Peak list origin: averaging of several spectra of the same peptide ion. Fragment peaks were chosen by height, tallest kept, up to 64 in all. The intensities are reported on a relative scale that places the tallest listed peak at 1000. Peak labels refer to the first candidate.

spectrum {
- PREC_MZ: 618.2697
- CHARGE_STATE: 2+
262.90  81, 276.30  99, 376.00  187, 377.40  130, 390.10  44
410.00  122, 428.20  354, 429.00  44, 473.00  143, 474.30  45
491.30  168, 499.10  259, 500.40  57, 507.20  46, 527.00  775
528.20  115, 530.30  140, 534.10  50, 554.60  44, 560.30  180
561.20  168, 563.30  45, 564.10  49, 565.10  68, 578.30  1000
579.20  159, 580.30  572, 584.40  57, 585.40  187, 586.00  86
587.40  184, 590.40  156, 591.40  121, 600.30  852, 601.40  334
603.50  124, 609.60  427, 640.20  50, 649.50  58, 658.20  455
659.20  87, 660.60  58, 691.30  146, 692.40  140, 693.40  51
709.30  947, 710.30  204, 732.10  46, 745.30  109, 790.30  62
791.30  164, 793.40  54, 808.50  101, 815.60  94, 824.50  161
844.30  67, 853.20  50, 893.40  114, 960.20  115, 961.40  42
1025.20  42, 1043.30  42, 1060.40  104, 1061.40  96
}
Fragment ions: 276.30 is y2 +TR | 491.30 is y4 +NT | 578.30 is y5 +S | 709.30 is y6 +M | 808.50 is y7 +V | 428.20 is b5 | 658.20 is b7 +VM | 745.30 is b8 +S | 474.30 is y4-NH3 | 560.30 is y5-H2O | 691.30 is y6-H2O | 790.30 is y7-H2O | 640.20 is b7-H2O | 609.60 is precursor-H2O(2+) | 579.20 is y5 isotope | 659.20 is b7 isotope | 710.30 is y6 isotope
Possible sequences:
  Q(pyro)GGSDVMSNTTR (very strong, 99%)
Monoisotopic mass: 1234.5248 Da | Cleavages seen: 5 of 11 | From protein: Putative acyl-CoA dehydrogenase AidB (aidB, P33224) | Location: 188-199

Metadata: Sample from Escherichia coli. Method used for fragmentation: CID. MS2 resolution: low (0.5 m/z tolerance).